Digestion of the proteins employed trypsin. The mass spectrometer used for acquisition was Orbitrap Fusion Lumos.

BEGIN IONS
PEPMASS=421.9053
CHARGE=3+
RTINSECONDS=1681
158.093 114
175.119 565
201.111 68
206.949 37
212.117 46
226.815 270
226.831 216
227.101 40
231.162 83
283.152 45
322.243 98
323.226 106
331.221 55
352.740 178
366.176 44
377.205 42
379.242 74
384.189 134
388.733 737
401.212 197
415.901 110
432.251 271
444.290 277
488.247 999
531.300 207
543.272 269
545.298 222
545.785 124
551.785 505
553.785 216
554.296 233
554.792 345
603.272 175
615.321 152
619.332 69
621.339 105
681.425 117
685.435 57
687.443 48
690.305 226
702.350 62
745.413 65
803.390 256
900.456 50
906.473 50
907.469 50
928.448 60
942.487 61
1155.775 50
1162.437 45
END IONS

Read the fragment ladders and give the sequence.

The precursor, m/z 421.9053 with charge state 3+, has neutral mass 1262.694 Da.

y ions, from the C-terminus, starting at water plus a proton (19.018):
y1 175.119: +156.101 = R
y3 401.212: +226.093 = perhaps E + P (order unknown)
y4 488.247: +87.035 = S
y5 603.272: +115.025 = D
y6 690.305: +87.033 = S
y7 803.390: +113.085 = L/I
Going from the last y ion to the whole peptide (MH+): 460.31 = R with the terminal +304.21

Combined: (tmtpro)-RLSDS[gap 226.093]R. These steps give only the mass of each gap. Read L as L or I.

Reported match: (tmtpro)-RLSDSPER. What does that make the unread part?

226.093: PE, 226.095 by calculation
Calculated mass 1262.690 Da; observed 1262.694 Da.

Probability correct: 99%
Marked peaks: y1-NH3 at 158.093 | y1 at 175.119 | y3^2 at 201.111 | int. PE at 227.101 | b1^2 at 231.162 | b3^2 at 331.221 | y3-NH3 at 384.189 | b4^2 at 388.733 | y3 at 401.212 | precursor-H2O^3 at 415.901 | b5^2 at 432.251 | y4 at 488.247 | b7^2 at 545.298 | y5 at 603.272 | y6 at 690.305 | y7 at 803.390